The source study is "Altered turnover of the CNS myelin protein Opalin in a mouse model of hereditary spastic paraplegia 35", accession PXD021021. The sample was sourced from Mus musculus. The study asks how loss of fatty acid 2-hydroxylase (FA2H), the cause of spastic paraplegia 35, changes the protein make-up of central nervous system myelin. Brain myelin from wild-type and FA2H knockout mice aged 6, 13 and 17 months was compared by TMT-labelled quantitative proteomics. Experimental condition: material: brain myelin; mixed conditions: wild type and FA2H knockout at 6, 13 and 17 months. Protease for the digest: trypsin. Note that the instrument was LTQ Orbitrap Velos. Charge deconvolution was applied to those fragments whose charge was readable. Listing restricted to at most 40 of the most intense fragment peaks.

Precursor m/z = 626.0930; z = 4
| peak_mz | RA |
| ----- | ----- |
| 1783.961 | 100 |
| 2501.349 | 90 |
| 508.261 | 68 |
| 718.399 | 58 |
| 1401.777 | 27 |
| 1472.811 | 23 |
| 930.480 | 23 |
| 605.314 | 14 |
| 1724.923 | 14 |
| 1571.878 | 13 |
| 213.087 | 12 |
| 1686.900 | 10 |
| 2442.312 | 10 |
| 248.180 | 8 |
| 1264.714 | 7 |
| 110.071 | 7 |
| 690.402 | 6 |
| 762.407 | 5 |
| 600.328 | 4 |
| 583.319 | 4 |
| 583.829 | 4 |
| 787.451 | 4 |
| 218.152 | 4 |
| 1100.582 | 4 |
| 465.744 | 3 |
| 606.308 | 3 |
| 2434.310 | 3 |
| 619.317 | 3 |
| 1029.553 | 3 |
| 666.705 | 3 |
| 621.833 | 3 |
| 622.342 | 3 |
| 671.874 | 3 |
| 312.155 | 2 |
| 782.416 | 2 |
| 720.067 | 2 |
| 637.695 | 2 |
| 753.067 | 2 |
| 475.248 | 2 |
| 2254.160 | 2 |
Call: [+229.1629]-DYPLPDVAHVTMLSASQK[+229.1629]A (99%)
Formula: C106[13C]8H183N25[15N]2O33S
Calculated mass: 2500.3401 Da
Precursor error: +1.1 ppm
Share of listed intensity explained: 85%
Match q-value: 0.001
From protein: Cytochrome c oxidase subunit 4 isoform 1, mitochondrial (Cox4i1, P19783)
Stretches of unproven order: D1-Y2, V10-A19
Fragment annotation: {"110.071": "H immonium", "213.087": "internal-PD", "312.155": "internal-PDV", "508.261": "b2+", "605.314": "b3+", "619.317": "internal-PDVAHV", "621.833": "precursor-NH3++++", "690.402": "a4+", "718.399": "b4+", "930.480": "b6+", "1029.553": "b7+", "1100.582": "b8+", "1264.714": "y10+", "1401.777": "y11+", "1472.811": "y12+", "1571.878": "y13+", "1686.900": "y14+", "1783.961": "y15+", "2501.349": "precursor+"}